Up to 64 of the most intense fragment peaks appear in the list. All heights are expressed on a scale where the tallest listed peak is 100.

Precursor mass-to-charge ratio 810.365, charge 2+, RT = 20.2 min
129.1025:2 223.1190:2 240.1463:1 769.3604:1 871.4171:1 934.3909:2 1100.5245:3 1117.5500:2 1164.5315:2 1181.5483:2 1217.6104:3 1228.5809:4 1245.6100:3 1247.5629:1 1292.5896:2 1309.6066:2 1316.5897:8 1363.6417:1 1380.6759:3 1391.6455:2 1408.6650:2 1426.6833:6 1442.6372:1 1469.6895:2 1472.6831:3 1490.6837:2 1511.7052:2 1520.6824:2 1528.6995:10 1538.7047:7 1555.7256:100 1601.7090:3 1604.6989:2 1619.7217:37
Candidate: M(ox)RPREHETQQYE
Estimated confidence: fairly confident, 90%
Lower-ranked matches: none found
Modifications: oxidation on M1
Molecular formula: C66H102N22O24S
Calculated mass: 1618.7158 Da
Explained intensity: 29%
Cleavages seen: 5 of 11
Measured neutral mass: 1618.715 Da
Order taken from the database: M1-R2, P3-E5, H6-Q9
Interpreted peaks:
mz,ion
934.3909,y7
1316.5897,y10
1181.5483,b9
1309.6066,b10
1472.6831,b11
240.1463,b2-CH4SO
1117.5500,b9-CH4SO
1164.5315,b9-NH3
1245.6100,b10-CH4SO
1292.5896,b10-NH3
1408.6650,b11-CH4SO
1619.7217,precursor

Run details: Sampled organism(s): Homo sapiens. Sample conditions: material: tooth enamel (archaeological remains). Note that the peptides were measured with no protease digestion. MS used: Q Exactive.